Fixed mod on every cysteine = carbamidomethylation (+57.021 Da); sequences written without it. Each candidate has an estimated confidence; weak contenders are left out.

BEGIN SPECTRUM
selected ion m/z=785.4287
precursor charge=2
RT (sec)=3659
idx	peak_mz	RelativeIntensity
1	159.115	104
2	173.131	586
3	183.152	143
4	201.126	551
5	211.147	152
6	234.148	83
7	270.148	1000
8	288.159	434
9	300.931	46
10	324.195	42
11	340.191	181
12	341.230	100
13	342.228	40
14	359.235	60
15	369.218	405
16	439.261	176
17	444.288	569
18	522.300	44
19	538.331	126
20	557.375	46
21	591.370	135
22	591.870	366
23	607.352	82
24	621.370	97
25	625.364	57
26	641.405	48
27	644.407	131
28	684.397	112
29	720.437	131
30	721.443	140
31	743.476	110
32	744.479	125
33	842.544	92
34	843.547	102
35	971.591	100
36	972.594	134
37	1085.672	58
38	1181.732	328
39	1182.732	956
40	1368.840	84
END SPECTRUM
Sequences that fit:
#1 SDPNDILHFLSLAK - possible
Precursor neutral mass: 1568.843 Da
Fragment assignments: y12++ = 684.397; y2-NH3 = 201.126

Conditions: Sample conditions: material: bacterial cells; medium: meat simulation medium; time: exponential growth phase. The protein sample was treated with trypsin for digestion. The mass spectrometer used was Q Exactive HF-X, with HCD as the fragmentation method.